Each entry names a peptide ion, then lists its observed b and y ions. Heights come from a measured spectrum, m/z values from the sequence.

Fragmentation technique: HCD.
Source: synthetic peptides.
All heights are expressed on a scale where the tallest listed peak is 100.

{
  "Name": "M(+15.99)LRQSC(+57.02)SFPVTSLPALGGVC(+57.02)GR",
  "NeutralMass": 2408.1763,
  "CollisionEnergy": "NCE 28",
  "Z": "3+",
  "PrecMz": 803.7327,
  "mzs": [1523.7345, 1383.7413, 1222.5707, 1187.6201, 1086.5724, 1026.4496, 889.4398, 886.4564, 879.3812, 789.4036, 718.3665, 692.3743, 662.3129, 611.7890, 605.2824, 562.2548, 548.2609, 513.7284, 443.7318, 392.1711, 261.1267, 175.1190],
  "intensities": [4, 3, 4, 7, 5, 28, 4, 100, 5, 5, 9, 2, 4, 8, 19, 11, 6, 6, 21, 2, 2, 3],
  "label": ["b13", "y14", "b10", "y12", "y11", "b8", "y17 2+", "y9", "b7", "y8", "y7", "y14 2+", "b11 2+", "b10 2+", "y6", "b9 2+", "y5", "b8 2+", "y9 2+", "y3", "b2", "y1"]
}

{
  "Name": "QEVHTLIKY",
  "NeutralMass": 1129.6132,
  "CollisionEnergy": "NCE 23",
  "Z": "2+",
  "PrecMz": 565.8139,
  "mzs": [1002.5618, 949.5466, 873.5193, 821.4516, 774.4509, 708.3675, 637.3920, 595.2834, 536.3442, 501.7846, 494.2358, 475.2769, 437.2633, 423.2602, 411.2294, 387.7291, 357.1768, 310.1761, 258.1085, 182.0812],
  "intensities": [4, 4, 31, 100, 25, 24, 18, 6, 11, 4, 10, 52, 7, 7, 4, 8, 11, 84, 24, 29],
  "label": ["y8", "b8", "y7", "b7", "y6", "b6", "y5", "b5", "y4", "y8 2+", "b4", "b8 2+", "y7 2+", "y3", "b7 2+", "y6 2+", "b3", "y2", "b2", "y1"]
}

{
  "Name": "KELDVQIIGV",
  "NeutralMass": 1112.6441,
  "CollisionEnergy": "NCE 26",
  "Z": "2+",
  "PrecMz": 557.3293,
  "mzs": [996.5724, 939.5510, 826.4669, 713.3828, 585.3243, 529.3344, 498.7899, 486.2558, 470.2791, 413.7371, 401.2758, 371.2289, 357.1951, 293.1658, 288.1918, 258.1448, 175.1077, 118.0863],
  "intensities": [12, 40, 100, 53, 12, 4, 4, 4, 5, 18, 2, 3, 19, 1, 22, 1, 45, 10],
  "label": ["b9", "b8", "b7", "b6", "b5", "y5", "b9 2+", "b4", "b8 2+", "b7 2+", "y4", "b3", "b6 2+", "b5 2+", "y3", "b2", "y2", "y1"]
}

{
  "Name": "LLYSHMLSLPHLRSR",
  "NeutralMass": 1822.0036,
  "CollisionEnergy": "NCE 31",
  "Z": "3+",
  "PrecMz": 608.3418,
  "mzs": [1078.6479, 965.5639, 945.4863, 858.4542, 855.4670, 798.9250, 765.4478, 745.3702, 717.3934, 673.8773, 614.3297, 605.3479, 539.8276, 531.3362, 483.2856, 477.2708, 439.7696, 390.2387, 383.2275, 262.1510, 227.1754, 175.1190],
  "intensities": [1, 1, 1, 1, 13, 100, 2, 2, 54, 31, 2, 40, 23, 2, 9, 1, 2, 3, 6, 1, 19, 4],
  "label": ["y9", "y8", "b8", "b7", "y14 2+", "y13 2+", "y6", "b6", "y12 2+", "y11 2+", "b5", "y10 2+", "y9 2+", "y4", "y8 2+", "b4", "y7 2+", "b3", "y6 2+", "y2", "b2", "y1"]
}

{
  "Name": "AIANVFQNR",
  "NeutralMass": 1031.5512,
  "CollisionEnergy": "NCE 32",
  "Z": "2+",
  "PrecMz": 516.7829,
  "mzs": [961.5214, 848.4373, 777.4002, 663.3573, 564.2889, 481.2643, 469.2769, 424.7223, 417.2205, 389.2037, 370.2085, 332.1823, 289.1619, 282.6481, 256.1656, 185.1284, 175.1190],
  "intensities": [1, 100, 42, 28, 83, 1, 5, 1, 21, 1, 7, 2, 7, 1, 10, 53, 8],
  "label": ["y8", "y7", "y6", "y5", "y4", "y8 2+", "b5", "y7 2+", "y3", "y6 2+", "b4", "y5 2+", "y2", "y4 2+", "b3", "b2", "y1"]
}

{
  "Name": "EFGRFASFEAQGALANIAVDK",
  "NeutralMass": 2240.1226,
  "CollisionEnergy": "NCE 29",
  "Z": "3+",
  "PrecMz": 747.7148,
  "mzs": [1398.6437, 1327.6066, 1270.5851, 1170.6477, 1142.5265, 1099.6106, 1071.4894, 983.0131, 971.5520, 954.5023, 942.4468, 914.5306, 905.4496, 848.9075, 843.4935, 795.3784, 791.8860, 767.3990, 756.3675, 730.4094, 708.3464, 699.8255, 664.3069, 659.3723, 637.3093, 635.7962, 585.8275, 571.7669, 550.3090, 545.3293, 536.2484, 490.2408, 471.7271, 432.2453, 422.2504, 398.1928, 361.2082, 277.1183, 262.1397, 147.1128],
  "intensities": [6, 2, 6, 8, 29, 16, 40, 3, 100, 2, 24, 28, 4, 2, 58, 19, 2, 2, 2, 79, 15, 11, 34, 36, 3, 12, 2, 19, 5, 10, 25, 3, 7, 30, 5, 1, 18, 15, 23, 6],
  "label": ["b13", "b12", "b11", "y12", "b10", "y11", "b9", "y19 2+", "y10", "y18 2+", "b8", "y9", "b17 2+", "b16 2+", "y8", "b7", "b15 2+", "y15 2+", "b14 2+", "y7", "b6", "b13 2+", "b12 2+", "y6", "b5", "b11 2+", "y12 2+", "b10 2+", "y11 2+", "y5", "b9 2+", "b4", "b8 2+", "y4", "y8 2+", "b7 2+", "y3", "b2", "y2", "y1"]
}

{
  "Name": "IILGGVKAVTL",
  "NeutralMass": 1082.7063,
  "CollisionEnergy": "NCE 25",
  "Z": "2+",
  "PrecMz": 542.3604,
  "mzs": [970.6295, 952.6190, 857.5455, 851.5713, 752.5029, 744.4614, 687.4399, 630.4185, 553.3708, 531.3501, 485.8184, 476.8131, 429.2764, 397.2809, 340.2595, 233.1496, 227.1754, 132.1019],
  "intensities": [4, 13, 100, 29, 3, 40, 8, 2, 3, 4, 3, 4, 10, 2, 10, 26, 66, 12],
  "label": ["y10", "b10", "y9", "b9", "b8", "y8", "y7", "y6", "b6", "y5", "y10 2+", "b10 2+", "y9 2+", "b4", "b3", "y2", "b2", "y1"]
}

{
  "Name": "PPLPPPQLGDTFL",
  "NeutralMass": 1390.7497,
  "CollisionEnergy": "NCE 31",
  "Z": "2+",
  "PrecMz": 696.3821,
  "mzs": [1260.6624, 1113.5939, 1084.5674, 1012.5462, 987.5146, 897.5193, 890.4618, 840.4978, 727.4138, 665.3505, 502.3024, 495.2449, 405.2496, 380.2180, 308.1969, 279.1703, 195.1128, 132.1019],
  "intensities": [7, 61, 11, 38, 5, 24, 5, 46, 100, 4, 17, 1, 16, 3, 37, 72, 5, 8],
  "label": ["b12", "b11", "y10", "b10", "y9", "b9", "y8", "b8", "b7", "y6", "b5", "y4", "b4", "y3", "b3", "y2", "b2", "y1"]
}

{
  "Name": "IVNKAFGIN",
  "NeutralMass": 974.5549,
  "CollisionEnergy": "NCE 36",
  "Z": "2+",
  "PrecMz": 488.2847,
  "mzs": [862.4781, 843.5087, 763.4097, 730.4246, 673.4032, 649.3668, 526.3348, 521.2719, 455.2976, 450.2347, 327.2027, 325.1870, 303.1663, 246.1448, 213.1598, 133.0608],
  "intensities": [7, 1, 18, 15, 2, 8, 8, 4, 4, 6, 5, 2, 2, 6, 22, 100],
  "label": ["y8", "b8", "y7", "b7", "b6", "y6", "b5", "y5", "b4", "y4", "b3", "y6 2+", "y3", "y2", "b2", "y1"]
}

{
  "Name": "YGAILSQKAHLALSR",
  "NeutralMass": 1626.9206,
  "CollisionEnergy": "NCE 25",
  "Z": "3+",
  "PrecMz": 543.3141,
  "mzs": [932.5200, 732.9359, 704.4252, 696.4152, 683.8957, 668.9066, 627.3537, 612.3646, 605.3293, 591.8351, 559.3562, 555.8226, 535.2931, 518.2973, 512.3065, 446.2722, 405.2133, 384.2298, 375.2350, 348.7112, 292.1292, 262.1510, 221.0921, 175.1190],
  "intensities": [1, 34, 19, 4, 3, 33, 3, 100, 1, 6, 10, 64, 12, 9, 6, 21, 13, 1, 3, 4, 34, 1, 21, 3],
  "label": ["b9", "y14 2+", "y13 2+", "y6", "b13 2+", "y12 2+", "b12 2+", "y11 2+", "b6", "b11 2+", "y5", "y10 2+", "b10 2+", "b5", "y9 2+", "y4", "b4", "y7 2+", "y3", "y6 2+", "b3", "y2", "b2", "y1"]
}

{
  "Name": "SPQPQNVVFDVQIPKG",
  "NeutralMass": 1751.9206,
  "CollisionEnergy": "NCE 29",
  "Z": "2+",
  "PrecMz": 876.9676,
  "mzs": [1568.8431, 1452.7482, 1440.7845, 1343.7318, 1339.6641, 1215.6732, 1211.6055, 1112.5371, 1101.6302, 1002.5618, 997.5101, 903.4935, 850.4418, 833.4516, 784.9252, 756.4250, 751.3734, 720.8959, 652.3049, 641.3981, 542.3297, 414.2711, 410.2034, 313.1506, 301.1870, 204.1343, 185.0921],
  "intensities": [3, 10, 41, 3, 9, 10, 6, 10, 7, 23, 3, 14, 10, 5, 6, 7, 11, 29, 3, 9, 7, 11, 2, 12, 100, 9, 7],
  "label": ["y14", "b13", "y13", "y12", "b12", "y11", "b11", "b10", "y10", "y9", "b9", "y8", "b8", "y15 2+", "y14 2+", "y7", "b7", "y13 2+", "b6", "y6", "y5", "y4", "b4", "b3", "y3", "y2", "b2"]
}

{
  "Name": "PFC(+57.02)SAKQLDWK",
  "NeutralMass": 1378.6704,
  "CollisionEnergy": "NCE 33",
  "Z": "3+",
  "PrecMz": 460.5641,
  "mzs": [975.5258, 689.3617, 641.8161, 568.2819, 524.2501, 448.2191, 405.1591, 333.1921, 245.1284, 147.1128],
  "intensities": [18, 14, 21, 26, 13, 18, 20, 100, 32, 91],
  "label": ["y8", "y5", "y10 2+", "y9 2+", "b9 2+", "y3", "b3", "y2", "b2", "y1"]
}

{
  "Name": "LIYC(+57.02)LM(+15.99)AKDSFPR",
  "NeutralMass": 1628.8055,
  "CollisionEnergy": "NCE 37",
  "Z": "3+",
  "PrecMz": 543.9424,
  "mzs": [1080.5507, 967.4666, 820.4312, 749.3940, 702.3259, 621.2991, 620.7943, 540.7789, 506.2722, 484.2369, 419.2401, 410.7192, 375.2007, 272.1717, 227.1754, 175.1190],
  "intensities": [19, 33, 85, 57, 34, 81, 46, 30, 100, 20, 12, 10, 16, 26, 44, 86],
  "label": ["y9", "y8", "y7", "y6", "y11 2+", "y5", "y10 2+", "y9 2+", "y4", "y8 2+", "y3", "y7 2+", "y6 2+", "y2", "b2", "y1"]
}

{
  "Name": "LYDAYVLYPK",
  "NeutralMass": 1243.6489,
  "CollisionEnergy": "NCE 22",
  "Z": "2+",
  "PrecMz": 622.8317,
  "mzs": [1131.5721, 1098.5507, 1001.4979, 968.5088, 853.4818, 838.4345, 782.4447, 725.3505, 626.2820, 619.3813, 566.2897, 520.3130, 484.7580, 463.2187, 407.2289, 392.1816, 391.7260, 277.1547, 244.1656, 147.1128],
  "intensities": [15, 1, 4, 100, 17, 10, 21, 8, 4, 13, 4, 8, 1, 10, 24, 19, 1, 38, 17, 1],
  "label": ["y9", "b9", "b8", "y8", "y7", "b7", "y6", "b6", "b5", "y5", "y9 2+", "y4", "y8 2+", "b4", "y3", "b3", "y6 2+", "b2", "y2", "y1"]
}